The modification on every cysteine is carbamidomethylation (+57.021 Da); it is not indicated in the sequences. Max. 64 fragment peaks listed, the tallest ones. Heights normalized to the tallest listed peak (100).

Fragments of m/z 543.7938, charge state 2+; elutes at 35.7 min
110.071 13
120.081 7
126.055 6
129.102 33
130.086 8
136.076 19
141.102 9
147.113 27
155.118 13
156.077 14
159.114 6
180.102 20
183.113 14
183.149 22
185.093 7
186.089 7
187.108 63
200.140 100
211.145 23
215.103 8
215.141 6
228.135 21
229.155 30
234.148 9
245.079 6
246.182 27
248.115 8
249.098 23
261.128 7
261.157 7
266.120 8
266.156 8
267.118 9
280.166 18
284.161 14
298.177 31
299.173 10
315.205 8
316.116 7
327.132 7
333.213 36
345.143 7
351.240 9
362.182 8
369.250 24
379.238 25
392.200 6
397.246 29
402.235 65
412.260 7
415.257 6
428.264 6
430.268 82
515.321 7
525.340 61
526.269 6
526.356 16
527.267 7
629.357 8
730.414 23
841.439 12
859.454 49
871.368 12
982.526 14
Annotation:
147.113 → y1 +K
234.148 → y2 +S
402.235 → y4 +PA
515.321 → y5 +L
629.357 → y6 +N
730.414 → y7 +T
859.454 → y8 +E
228.135 → b2 +NI
129.102 → y1-H2O
130.086 → y1-NH3
841.439 → y8-H2O
200.140 → a2
327.132 → int. ETN-H2O
345.143 → int. ETN
Rank 1: NIETNLPASK (0.99)
Modified residues: none
Precursor mass error: +1.2 ppm
Intensity explained: 31%
Backbone bonds with an ion: 7 of 9
From protein: D-dopachrome decarboxylase (ddt, Q6IQL4)
Position in protein: 5-14
Species: Danio rerio
Measured neutral mass: 1085.573 Da
Specificity: one end was not made by the enzyme
Residues whose order the peaks leave open: N1-I2, P7-A8

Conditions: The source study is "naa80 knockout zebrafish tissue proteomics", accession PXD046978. In terms of species, the sample is from Danio rerio. Recorded for this sample: material: gut; genotype: wild type. The digest was prepared with trypsin. The peptide ions were fragmented by HCD; the mass spectrometer was Orbitrap Exploris 480.